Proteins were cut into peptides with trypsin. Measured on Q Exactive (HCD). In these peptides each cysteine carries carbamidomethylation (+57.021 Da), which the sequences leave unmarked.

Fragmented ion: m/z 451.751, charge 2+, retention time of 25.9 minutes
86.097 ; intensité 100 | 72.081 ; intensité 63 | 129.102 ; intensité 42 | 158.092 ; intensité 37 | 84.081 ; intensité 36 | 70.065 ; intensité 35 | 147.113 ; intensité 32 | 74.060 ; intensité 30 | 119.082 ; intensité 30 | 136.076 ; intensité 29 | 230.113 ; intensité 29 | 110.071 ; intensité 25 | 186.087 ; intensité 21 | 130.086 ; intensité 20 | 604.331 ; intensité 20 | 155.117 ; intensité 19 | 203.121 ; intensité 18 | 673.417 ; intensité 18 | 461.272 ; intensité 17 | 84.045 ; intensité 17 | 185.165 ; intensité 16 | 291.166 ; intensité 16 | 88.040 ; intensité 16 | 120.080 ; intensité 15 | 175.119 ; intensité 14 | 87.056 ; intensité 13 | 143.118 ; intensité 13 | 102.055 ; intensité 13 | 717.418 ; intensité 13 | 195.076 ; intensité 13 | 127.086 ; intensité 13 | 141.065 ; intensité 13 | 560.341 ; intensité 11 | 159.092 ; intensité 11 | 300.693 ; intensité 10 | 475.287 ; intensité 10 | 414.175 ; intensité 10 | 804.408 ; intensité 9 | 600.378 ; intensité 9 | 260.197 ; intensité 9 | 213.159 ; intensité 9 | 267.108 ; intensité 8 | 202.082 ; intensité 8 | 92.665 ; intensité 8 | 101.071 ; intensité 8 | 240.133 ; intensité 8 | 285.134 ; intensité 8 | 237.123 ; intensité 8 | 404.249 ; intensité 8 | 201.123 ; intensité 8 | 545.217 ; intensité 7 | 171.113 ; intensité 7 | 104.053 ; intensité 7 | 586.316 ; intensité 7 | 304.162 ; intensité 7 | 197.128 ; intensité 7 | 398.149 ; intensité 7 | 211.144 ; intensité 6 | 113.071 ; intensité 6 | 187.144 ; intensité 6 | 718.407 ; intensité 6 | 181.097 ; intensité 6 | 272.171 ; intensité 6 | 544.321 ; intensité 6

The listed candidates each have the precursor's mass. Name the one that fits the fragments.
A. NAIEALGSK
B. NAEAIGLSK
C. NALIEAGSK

A = NAIEALGSK. How many b and y ions match? 7 for A, 4 for B and 5 for C.

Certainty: secure
Annotation:
imm(E-18)	84.045
imm(K-17)	84.081
imm(L/I)	86.097
a1	87.056
imm(E)	102.055
y1-18	129.102
y1-17	130.086
y1	147.113
a2	158.092
b2	186.087
y3	291.166
y4	404.249
y5	475.287
y6-18	586.316
y6	604.331
y7	717.418